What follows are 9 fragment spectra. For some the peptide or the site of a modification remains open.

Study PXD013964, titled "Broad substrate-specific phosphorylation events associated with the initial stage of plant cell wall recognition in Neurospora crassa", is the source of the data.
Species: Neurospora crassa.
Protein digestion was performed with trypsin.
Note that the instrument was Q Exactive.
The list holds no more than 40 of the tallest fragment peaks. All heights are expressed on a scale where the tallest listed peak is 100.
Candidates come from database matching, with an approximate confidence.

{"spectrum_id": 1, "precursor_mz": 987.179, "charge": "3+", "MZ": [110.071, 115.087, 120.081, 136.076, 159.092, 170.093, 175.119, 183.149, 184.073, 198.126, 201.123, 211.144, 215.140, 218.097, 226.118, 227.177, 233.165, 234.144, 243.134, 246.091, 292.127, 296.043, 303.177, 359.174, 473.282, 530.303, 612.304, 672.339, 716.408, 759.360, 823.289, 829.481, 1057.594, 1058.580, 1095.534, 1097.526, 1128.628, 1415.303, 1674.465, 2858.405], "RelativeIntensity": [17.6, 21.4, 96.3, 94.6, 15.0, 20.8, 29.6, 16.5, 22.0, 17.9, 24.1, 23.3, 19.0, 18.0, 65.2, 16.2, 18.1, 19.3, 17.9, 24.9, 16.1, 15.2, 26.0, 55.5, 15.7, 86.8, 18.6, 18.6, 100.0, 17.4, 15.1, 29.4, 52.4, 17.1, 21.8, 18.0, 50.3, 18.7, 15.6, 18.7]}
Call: GMPLASEMLDTISPQFLADLLSVGAVGAR
Match probability: 90%
Competing matches: none close
Protein match: Phospho-2-dehydro-3-deoxyheptonate aldolase (aro-7, Q7SCQ0)
Location: 152-180
Peak identities: 120.081 Imm-F | 175.119 y1 | 303.177 y3 | 473.282 y5 | 530.303 y6 | 716.408 y8 | 829.481 y9 | 1057.594 y11 | 1128.628 y12

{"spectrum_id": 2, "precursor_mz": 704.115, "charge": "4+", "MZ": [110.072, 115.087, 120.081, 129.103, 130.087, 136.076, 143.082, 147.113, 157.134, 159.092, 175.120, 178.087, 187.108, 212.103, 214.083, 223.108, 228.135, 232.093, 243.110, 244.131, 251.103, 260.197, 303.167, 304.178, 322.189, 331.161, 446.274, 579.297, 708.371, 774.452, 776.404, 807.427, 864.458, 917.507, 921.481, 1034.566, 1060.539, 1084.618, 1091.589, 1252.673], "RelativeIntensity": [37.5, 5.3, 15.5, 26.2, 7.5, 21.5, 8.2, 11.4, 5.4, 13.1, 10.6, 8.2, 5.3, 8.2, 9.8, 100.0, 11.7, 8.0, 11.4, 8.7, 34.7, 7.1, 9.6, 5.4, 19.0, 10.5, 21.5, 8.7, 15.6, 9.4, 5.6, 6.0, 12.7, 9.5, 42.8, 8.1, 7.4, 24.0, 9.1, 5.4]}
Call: SYVSSGVINLDKPSNPSSHEVVAWIK
Match probability: 60%
Competing matches: other (prob. 40%)
Peak identities: 110.072 Imm-H | 129.103 y1-H2O | 130.087 y1-NH3 | 136.076 Imm-Y | 147.113 y1 | 159.092 Imm-W | 187.108 internal-VS | 212.103 internal-NP | 214.083 internal-SSG-H2O | 223.108 a2 | 228.135 internal-IN | 232.093 internal-SSG | 244.131 internal-DK | 251.103 b2 | 260.197 y2 | 331.161 internal-VSSG | 446.274 y3 | 1252.673 y11

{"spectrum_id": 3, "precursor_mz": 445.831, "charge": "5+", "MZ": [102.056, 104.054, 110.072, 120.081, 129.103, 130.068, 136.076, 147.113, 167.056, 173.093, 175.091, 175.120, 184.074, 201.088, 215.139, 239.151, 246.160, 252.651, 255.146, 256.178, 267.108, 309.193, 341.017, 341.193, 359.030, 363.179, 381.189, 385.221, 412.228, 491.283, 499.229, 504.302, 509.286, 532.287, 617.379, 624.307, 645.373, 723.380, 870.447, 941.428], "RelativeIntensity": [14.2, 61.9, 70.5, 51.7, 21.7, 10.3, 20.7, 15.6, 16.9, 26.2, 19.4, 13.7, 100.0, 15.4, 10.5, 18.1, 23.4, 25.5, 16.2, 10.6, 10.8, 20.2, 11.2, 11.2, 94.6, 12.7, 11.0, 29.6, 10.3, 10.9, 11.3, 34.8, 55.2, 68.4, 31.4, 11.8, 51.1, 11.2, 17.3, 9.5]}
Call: VREFLMAEIEHFVDPAGHK
Match probability: 99%
Competing matches: none close
Protein match: glycine--tRNA ligase (NCU00405, Q7RYQ5)
Location: 334-352
Peak identities: 102.056 Imm-E | 104.054 Imm-M | 110.072 Imm-H | 120.081 b2-NH3++ | 129.103 y1-H2O | 147.113 y1 | 173.093 internal-AE-CO | 201.088 internal-AE | 239.151 b2-NH3 | 255.146 y5++ | 256.178 b2 | 267.108 internal-EH | 341.193 y3 | 363.179 internal-PAGH | 385.221 b3 | 412.228 y4 | 499.229 internal-HFVD | 509.286 y5 | 532.287 b4 | 617.379 a5 | 624.307 y6 | 645.373 b5 | 723.380 y7 | 870.447 y8

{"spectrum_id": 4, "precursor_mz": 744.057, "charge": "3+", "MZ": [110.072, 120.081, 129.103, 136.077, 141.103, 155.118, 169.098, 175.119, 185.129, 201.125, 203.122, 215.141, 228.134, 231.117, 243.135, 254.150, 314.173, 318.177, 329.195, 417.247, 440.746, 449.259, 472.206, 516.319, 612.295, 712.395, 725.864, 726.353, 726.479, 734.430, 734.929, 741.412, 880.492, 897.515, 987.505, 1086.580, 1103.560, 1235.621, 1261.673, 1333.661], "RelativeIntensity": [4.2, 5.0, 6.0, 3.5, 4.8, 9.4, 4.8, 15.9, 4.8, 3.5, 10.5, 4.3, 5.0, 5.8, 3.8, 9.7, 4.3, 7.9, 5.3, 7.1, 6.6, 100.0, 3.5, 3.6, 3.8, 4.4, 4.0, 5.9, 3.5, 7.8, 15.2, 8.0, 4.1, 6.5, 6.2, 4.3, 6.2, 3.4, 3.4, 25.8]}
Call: VMFATNRPSTLDPALMRPGR
Match probability: 60%
Competing matches: other (prob. 40%)
Peak identities: 120.081 Imm-F | 141.103 internal-PA-CO | 169.098 internal-PA | 175.119 y1 | 185.129 internal-AL | 203.122 a2 | 215.141 internal-TL | 231.117 b2 | 329.195 y3 | 440.746 y8-NH3++ | 449.259 y8++ | 712.395 y6-NH3 | 880.492 y8-NH3 | 897.515 y8 | 1333.661 b12

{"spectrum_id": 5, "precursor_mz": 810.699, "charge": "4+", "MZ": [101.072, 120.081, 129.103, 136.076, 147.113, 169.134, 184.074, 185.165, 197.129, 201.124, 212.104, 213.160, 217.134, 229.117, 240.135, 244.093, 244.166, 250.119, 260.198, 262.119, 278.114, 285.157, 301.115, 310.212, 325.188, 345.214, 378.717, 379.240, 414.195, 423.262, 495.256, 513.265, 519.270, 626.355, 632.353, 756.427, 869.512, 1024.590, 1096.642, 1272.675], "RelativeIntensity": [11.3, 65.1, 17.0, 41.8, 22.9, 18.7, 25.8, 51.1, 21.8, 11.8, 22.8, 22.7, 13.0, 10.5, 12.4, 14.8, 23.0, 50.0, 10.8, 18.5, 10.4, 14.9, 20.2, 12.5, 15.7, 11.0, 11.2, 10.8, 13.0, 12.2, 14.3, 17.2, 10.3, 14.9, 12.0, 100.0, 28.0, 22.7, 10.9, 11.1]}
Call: VLDGQLPVNHAILGNLQDVFNLLPNLSTPK
Match probability: 90%
Competing matches: none close
Protein match: 26S proteasome regulatory subunit rpn-8 (rpn-8, Q8WZY4)
Location: 223-252
Peak identities: 101.072 Imm-Q | 120.081 Imm-F | 129.103 y1-H2O | 147.113 y1 | 169.134 internal-PV-CO | 185.165 a2 | 197.129 internal-PV | 201.124 internal-LS | 212.104 internal-PN | 213.160 b2 | 229.117 internal-LD | 244.093 internal-QD | 244.166 y2 | 262.119 internal-FN | 285.157 internal-LGN | 301.115 internal-DGQ | 310.212 internal-LPV | 325.188 internal-LPN | 345.214 y3 | 378.717 y7++ | 495.256 b5-H2O | 513.265 b5 | 519.270 internal-PVNHA | 626.355 b6 | 632.353 internal-PVNHAI | 756.427 y7 | 869.512 y8 | 1096.642 y10

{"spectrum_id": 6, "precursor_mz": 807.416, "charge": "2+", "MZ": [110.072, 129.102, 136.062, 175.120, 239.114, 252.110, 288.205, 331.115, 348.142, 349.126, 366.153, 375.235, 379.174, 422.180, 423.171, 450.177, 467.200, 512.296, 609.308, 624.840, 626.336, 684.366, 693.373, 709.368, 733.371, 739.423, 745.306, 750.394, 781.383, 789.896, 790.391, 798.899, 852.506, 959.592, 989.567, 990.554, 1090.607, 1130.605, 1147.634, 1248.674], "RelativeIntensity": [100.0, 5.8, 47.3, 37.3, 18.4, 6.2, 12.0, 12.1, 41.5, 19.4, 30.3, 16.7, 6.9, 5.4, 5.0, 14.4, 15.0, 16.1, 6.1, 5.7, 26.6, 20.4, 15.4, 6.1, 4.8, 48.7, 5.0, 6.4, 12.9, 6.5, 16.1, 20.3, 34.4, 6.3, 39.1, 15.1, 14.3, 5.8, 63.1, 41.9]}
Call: NNHTGTHILNHSLR
Match probability: 99%
Competing matches: none close
Protein match: Alanine--tRNA ligase (ALA1, Q7SHP9)
Location: 743-756
Peak identities: 110.072 Imm-H | 175.120 y1 | 239.114 internal-HT | 252.110 internal-NH | 288.205 y2 | 348.142 b3-H2O | 349.126 b3-NH3 | 366.153 b3 | 375.235 y3 | 450.177 b4-NH3 | 467.200 b4 | 512.296 y4 | 609.308 y5-NH3 | 624.840 y11++ | 626.336 y5 | 684.366 y12-H2O++ | 693.373 y12++ | 739.423 y6 | 745.306 b7-NH3 | 750.394 y13++ | 798.899 prec-NH3++ | 852.506 y7 | 989.567 y8 | 1090.607 y9 | 1130.605 y10-NH3 | 1147.634 y10 | 1248.674 y11

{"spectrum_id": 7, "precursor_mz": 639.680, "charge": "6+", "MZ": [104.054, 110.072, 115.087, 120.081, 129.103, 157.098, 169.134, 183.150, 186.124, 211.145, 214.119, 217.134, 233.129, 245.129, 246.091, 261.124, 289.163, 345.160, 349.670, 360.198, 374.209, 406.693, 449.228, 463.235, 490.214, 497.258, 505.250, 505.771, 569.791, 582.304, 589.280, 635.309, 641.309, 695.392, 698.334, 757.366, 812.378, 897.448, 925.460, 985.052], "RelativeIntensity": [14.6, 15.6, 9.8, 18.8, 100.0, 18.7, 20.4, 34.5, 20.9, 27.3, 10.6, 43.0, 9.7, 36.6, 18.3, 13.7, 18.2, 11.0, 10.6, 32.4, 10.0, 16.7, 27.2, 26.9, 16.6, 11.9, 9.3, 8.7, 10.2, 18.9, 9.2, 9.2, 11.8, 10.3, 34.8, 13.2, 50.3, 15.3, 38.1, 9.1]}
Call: GVPLYAHISDLAGTKKPYVLPVPFMNVLNGGSHAGGR
Match probability: 90%
Competing matches: none close
Protein match: Enolase (emp-7, Q7RV85)
Location: 127-163
Peak identities: 104.054 Imm-M | 110.072 Imm-H | 120.081 Imm-F | 129.103 a2 | 157.098 b2 | 183.150 internal-PL-CO | 186.124 internal-NV-CO | 211.145 internal-PL | 214.119 internal-NV | 217.134 internal-PF-CO | 233.129 internal-PY-CO | 245.129 internal-PF | 246.091 internal-MN | 261.124 internal-PY | 289.163 y3 | 345.160 internal-MNV | 349.670 y8++ | 360.198 y4 | 374.209 internal-PLY | 406.693 y9++ | 463.235 y10++ | 490.214 internal-PFMN | 497.258 y5 | 505.250 y15+++ | 569.791 y12++ | 582.304 internal-PLYAH | 589.280 internal-PFMNV | 635.309 y13++ | 641.309 y7 | 695.392 internal-PLYAHI | 698.334 y8 | 757.366 y15++ | 812.378 y9 | 925.460 y10

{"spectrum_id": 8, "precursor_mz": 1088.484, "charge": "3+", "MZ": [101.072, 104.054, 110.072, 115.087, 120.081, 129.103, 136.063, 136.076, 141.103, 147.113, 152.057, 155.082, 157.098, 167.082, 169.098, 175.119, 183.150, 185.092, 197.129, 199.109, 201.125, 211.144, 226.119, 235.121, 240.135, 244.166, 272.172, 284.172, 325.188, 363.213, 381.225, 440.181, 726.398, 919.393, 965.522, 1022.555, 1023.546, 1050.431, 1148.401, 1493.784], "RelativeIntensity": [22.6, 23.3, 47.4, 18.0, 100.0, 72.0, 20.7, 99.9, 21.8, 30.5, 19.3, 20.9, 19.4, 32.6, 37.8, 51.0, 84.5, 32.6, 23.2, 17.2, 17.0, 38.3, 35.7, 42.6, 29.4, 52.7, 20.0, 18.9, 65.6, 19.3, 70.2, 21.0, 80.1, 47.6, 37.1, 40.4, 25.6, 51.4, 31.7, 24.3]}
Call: unassigned

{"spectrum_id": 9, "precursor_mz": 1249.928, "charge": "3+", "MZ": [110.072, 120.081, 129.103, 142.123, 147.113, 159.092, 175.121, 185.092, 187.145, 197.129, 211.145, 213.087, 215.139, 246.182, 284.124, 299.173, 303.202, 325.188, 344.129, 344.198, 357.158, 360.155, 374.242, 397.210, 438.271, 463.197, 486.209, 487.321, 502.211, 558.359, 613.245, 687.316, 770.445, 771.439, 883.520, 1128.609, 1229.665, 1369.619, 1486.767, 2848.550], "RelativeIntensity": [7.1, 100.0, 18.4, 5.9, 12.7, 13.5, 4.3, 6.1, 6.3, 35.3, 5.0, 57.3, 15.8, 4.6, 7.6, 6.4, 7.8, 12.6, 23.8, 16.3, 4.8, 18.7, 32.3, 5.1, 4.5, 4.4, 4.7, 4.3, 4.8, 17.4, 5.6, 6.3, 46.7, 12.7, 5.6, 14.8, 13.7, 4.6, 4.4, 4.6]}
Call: ITFPDM(ox)WTNTC(cam)C(cam)SHPLNLANETGSTLPDAIAGVK
Match probability: 85%
Competing matches: other (prob. 15%)
Protein match: isopentenyl-diphosphate Delta-isomerase (NCU07719, Q7S8S0)
Location: 101-134
Peak identities: 110.072 Imm-H | 120.081 Imm-F | 129.103 y1-H2O | 147.113 y1 | 159.092 Imm-W | 185.092 internal-PD-CO | 187.145 a2 | 197.129 b2-H2O | 211.145 internal-PL | 213.087 internal-PD | 215.139 b2 | 246.182 y2 | 284.124 internal-PDA | 299.173 internal-NLA | 303.202 y3 | 325.188 internal-PLN | 344.198 b3-H2O | 360.155 internal-FPD | 374.242 y4 | 397.210 internal-LPDA | 438.271 internal-PLNL | 487.321 y5 | 558.359 y6 | 770.445 y8 | 883.520 y9 | 1128.609 y12 | 1229.665 y13